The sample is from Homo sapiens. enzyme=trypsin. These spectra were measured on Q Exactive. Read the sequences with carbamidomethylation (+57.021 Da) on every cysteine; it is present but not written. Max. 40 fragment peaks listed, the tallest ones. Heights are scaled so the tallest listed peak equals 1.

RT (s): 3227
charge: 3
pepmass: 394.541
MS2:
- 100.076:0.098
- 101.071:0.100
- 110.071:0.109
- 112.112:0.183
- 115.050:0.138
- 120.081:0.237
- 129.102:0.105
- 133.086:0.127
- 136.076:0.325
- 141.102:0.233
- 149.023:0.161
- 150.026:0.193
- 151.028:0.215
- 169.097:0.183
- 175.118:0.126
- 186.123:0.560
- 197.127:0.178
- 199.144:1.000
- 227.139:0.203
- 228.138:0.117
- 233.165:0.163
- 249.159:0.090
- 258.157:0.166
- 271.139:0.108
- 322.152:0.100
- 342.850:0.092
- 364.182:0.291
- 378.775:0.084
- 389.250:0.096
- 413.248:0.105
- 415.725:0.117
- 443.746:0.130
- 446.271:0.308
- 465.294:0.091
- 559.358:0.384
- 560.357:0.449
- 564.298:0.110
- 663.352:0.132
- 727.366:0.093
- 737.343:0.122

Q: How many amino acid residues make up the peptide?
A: It contains 8 residues.

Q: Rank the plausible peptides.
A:
1. NVQLYK(gg)M(ox)R (confidence 95%)

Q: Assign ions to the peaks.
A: {"101.071": "imm Q", "136.076": "imm Y", "175.118": "y(1)", "186.123": "a(2)", "258.157": "y(2)-CH4SO", "322.152": "y(2)", "364.182": "y(4)^2", "564.298": "y(3)", "727.366": "y(4)"}

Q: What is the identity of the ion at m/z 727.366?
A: The annotation at m/z 727.366 is y(4), which stands for the last 4 residues (YKMR), charge 1+.

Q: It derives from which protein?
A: Proteasome subunit beta type-2 (PSMB2, P49721), residues 63 to 70.

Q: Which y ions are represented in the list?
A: y1, y2, y3 and y4.